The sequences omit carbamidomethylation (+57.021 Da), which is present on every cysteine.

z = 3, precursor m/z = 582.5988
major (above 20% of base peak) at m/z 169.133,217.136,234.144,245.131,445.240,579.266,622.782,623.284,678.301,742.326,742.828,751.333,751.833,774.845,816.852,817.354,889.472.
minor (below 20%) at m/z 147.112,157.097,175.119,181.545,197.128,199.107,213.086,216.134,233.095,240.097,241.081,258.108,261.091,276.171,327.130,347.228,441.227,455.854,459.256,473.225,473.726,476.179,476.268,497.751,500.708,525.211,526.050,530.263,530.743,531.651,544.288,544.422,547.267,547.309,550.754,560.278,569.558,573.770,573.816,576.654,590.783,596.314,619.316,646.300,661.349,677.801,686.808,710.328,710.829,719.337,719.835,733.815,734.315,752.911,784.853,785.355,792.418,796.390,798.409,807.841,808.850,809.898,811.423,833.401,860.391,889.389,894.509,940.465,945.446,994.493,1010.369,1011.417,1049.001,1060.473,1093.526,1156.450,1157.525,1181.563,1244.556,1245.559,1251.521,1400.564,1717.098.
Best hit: IMEQSPDM[+15.9949]HNAEISK 0.99
Modifications: oxidation on M8 | Theoretical neutral mass: 1744.7760 Da | Mass error: -0.8 ppm | Cleavages seen: 14 of 14 | Neutral mass: 1744.775 Da | Order taken from the database: none
Labelled peaks: 147.112 [y1], 216.134 [y2-H2O], 217.136 [a2], 234.144 [y2], 245.131 [b2], 347.228 [y3], 441.227 [y8-CH4SO^2], 473.225 [y8^2], 476.179 [internal MEQS], 476.268 [y4], 530.743 [y9^2], 547.267 [y10-CH4SO^2], 547.309 [y5], 579.266 [y10^2], 590.783 [y11-CH4SO^2], 622.782 [y11^2], 623.284 [y11^2+i], 661.349 [y6], 677.801 [y12-H2O^2], 678.301 [y12-NH3^2], 686.808 [y12^2], 719.337 [y13-CH4SO^2], 742.326 [y13-H2O^2], 742.828 [y13-H2O^2+i], 751.333 [y13^2], 751.833 [y13^2+i], 784.853 [y14-CH4SO^2], 785.355 [y14-CH4SO^2+i], 798.409 [y7], 807.841 [y14-H2O^2], 816.852 [y14^2], 817.354 [y14^2+i], 945.446 [y8], 1060.473 [y9], 1093.526 [y10-CH4SO], 1157.525 [y10], 1244.556 [y11], 1245.559 [y11+i]

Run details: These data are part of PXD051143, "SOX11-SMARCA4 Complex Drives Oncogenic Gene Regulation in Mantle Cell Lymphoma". The sample derives from Homo sapiens. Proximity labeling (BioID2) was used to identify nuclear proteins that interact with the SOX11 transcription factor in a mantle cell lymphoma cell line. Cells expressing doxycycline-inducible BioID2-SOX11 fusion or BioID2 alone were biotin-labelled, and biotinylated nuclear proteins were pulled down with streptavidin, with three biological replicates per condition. Recorded for this sample: strain: JVM2; material: nuclear protein extract; genotype: BioID2-SOX11 fusion; treatment: doxycycline 0.1 ug/mL and biotin 50 uM; time: 24 h; extract: streptavidin pull-down of biotinylated proteins. The peptides result from digestion with trypsin. Instrument used: Orbitrap Fusion Lumos. Fragmentation used: HCD.